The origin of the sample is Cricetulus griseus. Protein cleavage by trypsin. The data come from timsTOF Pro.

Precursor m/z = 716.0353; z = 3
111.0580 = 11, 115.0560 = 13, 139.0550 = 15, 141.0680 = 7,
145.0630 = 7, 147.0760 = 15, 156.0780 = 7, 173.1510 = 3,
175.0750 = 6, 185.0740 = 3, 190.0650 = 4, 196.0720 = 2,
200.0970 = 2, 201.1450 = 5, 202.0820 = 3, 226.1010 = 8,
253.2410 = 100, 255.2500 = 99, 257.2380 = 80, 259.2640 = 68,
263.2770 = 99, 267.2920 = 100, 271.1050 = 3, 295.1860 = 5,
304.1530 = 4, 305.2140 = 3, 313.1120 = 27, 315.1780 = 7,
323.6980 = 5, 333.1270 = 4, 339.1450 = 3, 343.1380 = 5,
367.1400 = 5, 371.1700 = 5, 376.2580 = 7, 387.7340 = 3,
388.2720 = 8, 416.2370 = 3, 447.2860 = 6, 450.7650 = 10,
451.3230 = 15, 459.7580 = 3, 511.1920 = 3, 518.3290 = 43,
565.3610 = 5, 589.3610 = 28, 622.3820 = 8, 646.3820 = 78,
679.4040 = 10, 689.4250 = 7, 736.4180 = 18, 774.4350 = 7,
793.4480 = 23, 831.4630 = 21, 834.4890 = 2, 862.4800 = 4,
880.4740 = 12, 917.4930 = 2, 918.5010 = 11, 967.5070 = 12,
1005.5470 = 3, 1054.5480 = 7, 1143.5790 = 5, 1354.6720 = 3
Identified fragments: 451.3230: y1 +K[+304.2071], 565.3610: y2 +N, 622.3820: y3 +G, 679.4040: y4 +G, 736.4180: y5 +G, 793.4480: y6 +G, 880.4740: y7 +S, 967.5070: y8 +S, 1054.5480: y9 +S, 376.2580: b1 +[+304.2071]-A, 447.2860: b2 +A, 518.3290: b3 +A, 589.3610: b4 +A, 646.3820: b5 +G, 774.4350: b7 +AG, 831.4630: b8 +G, 918.5010: b9 +S, 1005.5470: b10 +S, 862.4800: y7-H2O, 1354.6720: y13-H2O, 202.0820: int(GGS), 305.2140: tag ion
ID: [+304.2071]-AAAAGAGGSSSSSSGGGGNK[+304.2071] (prob. 99%)
Modified residues: a TMTpro tag on the N-terminus and a TMTpro tag on K20
Formula: C73[13C]14H146N24[15N]4O34
Monoisotopic mass: 2145.0907 Da
Matched intensity: 30%
Protein match: SWI/SNF-related matrix-associated actin-dependent regulator of chromatin subfamily A member 5 isoform X2 (Smarca5, A0A9J7JHL2)
Location: 22-41
Organism: Cricetulus griseus
Observed mass: 2145.084 Da